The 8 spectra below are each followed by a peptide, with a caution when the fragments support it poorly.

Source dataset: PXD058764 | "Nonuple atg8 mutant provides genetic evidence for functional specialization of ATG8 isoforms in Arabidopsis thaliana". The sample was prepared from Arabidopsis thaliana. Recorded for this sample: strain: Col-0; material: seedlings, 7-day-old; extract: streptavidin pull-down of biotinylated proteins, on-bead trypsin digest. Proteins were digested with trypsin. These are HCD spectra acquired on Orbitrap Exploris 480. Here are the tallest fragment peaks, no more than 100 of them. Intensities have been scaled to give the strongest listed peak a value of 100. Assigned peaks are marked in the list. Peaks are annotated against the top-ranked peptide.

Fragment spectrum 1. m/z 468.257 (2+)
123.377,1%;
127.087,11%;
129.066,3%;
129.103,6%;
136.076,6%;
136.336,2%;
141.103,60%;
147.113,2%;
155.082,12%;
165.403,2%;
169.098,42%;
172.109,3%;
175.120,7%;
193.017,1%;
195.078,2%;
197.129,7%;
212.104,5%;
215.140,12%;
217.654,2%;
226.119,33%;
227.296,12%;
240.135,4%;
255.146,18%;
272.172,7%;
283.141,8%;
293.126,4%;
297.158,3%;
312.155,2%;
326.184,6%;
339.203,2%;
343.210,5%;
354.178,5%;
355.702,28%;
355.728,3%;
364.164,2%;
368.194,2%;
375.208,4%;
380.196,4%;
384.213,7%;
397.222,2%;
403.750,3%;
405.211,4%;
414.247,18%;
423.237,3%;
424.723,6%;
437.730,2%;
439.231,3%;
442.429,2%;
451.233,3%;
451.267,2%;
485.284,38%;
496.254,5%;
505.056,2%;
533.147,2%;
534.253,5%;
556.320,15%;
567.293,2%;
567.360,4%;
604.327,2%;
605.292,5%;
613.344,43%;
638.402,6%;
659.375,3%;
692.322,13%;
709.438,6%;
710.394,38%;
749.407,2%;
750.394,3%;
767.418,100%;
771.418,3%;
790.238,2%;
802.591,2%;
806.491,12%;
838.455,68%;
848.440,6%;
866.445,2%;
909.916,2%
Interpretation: unidentified

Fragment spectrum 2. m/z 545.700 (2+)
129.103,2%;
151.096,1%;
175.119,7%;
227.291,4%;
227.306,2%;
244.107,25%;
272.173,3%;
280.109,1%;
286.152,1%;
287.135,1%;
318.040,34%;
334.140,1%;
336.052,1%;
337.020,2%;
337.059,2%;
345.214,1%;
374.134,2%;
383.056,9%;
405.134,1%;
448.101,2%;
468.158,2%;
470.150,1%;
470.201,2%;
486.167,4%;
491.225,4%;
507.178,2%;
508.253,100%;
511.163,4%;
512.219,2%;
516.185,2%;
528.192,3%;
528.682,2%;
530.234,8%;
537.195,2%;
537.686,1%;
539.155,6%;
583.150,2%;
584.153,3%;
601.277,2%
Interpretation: no reliable match

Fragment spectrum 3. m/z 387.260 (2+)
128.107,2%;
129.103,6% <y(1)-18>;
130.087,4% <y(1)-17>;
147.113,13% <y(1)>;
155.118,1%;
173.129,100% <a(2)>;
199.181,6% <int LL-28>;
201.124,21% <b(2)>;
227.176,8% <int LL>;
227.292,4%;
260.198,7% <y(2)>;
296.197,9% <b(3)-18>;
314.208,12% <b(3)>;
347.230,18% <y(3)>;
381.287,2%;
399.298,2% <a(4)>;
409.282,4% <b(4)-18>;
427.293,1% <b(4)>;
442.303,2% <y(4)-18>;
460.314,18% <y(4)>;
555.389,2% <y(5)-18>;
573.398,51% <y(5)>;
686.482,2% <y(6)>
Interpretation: SLLLSIK
Confidence: fairly confident, 90%
Monoisotopic mass: 772.5058 Da; Order taken from the database: none

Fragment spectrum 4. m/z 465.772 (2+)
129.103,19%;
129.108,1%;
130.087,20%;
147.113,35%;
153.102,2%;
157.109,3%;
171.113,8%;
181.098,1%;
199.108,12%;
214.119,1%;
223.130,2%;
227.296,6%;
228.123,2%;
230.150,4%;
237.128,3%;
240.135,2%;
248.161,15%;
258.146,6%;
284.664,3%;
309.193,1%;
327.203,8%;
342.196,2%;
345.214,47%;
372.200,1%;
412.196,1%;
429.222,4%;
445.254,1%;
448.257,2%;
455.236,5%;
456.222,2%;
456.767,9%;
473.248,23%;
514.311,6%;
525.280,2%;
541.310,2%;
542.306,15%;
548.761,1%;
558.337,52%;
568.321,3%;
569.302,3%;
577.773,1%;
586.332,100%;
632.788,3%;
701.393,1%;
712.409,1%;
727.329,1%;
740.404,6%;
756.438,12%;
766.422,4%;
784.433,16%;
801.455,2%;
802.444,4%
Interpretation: no reliable match

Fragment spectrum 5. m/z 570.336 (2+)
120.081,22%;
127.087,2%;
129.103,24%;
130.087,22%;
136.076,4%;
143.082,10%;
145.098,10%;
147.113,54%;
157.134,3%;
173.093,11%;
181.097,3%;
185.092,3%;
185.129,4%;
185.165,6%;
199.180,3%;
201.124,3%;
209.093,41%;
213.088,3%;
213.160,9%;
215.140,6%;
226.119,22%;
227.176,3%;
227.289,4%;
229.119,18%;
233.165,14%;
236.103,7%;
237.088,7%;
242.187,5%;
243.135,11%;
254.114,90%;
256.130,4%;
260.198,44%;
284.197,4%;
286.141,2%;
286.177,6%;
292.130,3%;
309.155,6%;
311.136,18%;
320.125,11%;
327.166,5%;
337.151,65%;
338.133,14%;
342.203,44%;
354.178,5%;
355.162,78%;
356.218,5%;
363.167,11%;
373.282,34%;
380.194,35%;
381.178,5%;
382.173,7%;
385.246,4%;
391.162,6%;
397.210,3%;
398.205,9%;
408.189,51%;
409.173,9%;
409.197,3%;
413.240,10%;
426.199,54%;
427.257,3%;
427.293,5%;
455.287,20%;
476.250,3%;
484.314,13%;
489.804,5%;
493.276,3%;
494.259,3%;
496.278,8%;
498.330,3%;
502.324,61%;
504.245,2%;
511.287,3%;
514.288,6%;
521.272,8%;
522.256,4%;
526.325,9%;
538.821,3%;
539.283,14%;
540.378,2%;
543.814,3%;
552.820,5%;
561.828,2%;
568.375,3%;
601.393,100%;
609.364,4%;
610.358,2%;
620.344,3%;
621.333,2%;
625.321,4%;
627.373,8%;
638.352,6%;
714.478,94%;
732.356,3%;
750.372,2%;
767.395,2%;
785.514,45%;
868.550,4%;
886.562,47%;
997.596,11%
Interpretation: none found

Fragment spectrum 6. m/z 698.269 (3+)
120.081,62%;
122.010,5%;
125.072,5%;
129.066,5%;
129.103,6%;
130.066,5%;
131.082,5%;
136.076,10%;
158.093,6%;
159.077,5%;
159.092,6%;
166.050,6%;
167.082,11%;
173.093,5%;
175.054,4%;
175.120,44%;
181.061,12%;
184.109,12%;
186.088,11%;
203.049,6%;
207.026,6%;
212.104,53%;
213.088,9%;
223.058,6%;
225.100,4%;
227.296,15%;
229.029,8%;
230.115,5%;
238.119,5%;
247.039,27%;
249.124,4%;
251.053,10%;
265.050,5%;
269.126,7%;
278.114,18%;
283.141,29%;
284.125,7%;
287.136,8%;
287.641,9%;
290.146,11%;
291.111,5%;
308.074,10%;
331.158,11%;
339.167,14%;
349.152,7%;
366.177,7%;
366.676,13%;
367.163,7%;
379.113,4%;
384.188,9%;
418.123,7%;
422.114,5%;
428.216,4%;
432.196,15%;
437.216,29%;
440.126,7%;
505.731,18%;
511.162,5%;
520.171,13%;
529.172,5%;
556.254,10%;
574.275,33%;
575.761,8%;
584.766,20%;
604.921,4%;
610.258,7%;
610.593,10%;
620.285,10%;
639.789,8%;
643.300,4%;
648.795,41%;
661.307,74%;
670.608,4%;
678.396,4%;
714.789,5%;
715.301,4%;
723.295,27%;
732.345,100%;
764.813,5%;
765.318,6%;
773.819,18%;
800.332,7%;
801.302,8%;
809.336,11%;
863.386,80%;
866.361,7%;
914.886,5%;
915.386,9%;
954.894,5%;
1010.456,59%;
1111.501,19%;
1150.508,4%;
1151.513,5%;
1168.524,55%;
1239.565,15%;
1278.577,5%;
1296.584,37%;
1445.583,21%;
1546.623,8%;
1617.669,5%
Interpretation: no confident match

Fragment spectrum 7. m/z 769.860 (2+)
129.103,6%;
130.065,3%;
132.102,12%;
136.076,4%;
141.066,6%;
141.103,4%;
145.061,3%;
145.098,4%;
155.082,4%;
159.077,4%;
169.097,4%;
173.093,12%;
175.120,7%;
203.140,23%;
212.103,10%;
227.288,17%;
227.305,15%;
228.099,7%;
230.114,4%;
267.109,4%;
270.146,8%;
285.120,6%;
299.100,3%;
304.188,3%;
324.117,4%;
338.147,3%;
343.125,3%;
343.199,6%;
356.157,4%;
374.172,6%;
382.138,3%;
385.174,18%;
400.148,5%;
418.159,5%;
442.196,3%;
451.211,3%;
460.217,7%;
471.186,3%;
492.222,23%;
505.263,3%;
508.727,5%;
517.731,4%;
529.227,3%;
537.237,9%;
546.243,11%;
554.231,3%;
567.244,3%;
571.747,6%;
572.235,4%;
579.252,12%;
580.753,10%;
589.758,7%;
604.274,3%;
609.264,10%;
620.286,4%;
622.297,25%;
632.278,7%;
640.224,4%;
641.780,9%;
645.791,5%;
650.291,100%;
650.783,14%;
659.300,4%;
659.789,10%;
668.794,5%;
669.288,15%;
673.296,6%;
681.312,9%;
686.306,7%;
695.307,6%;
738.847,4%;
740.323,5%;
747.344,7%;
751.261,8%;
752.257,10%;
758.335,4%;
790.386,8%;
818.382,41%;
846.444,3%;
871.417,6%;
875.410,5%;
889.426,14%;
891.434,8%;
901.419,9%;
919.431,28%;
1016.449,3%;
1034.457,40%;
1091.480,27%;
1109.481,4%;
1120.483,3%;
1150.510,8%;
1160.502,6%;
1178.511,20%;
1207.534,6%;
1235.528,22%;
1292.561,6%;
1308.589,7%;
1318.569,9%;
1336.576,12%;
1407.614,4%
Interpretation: none found

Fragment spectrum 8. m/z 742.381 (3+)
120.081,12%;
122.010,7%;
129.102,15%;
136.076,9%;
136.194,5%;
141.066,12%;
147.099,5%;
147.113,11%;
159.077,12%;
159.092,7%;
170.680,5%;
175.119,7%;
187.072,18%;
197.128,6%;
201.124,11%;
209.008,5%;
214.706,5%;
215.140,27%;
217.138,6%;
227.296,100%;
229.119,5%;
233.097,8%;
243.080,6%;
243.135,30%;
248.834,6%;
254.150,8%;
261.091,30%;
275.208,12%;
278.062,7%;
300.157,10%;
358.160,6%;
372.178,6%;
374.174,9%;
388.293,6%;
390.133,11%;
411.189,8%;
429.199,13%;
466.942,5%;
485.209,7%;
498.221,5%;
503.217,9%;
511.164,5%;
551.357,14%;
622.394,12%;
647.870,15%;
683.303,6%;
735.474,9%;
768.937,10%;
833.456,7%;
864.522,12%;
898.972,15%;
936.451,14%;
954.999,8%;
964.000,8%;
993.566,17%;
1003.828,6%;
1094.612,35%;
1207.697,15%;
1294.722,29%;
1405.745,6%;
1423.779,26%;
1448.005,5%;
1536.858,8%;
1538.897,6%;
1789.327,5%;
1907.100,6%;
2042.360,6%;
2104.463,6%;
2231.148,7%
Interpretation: no confident match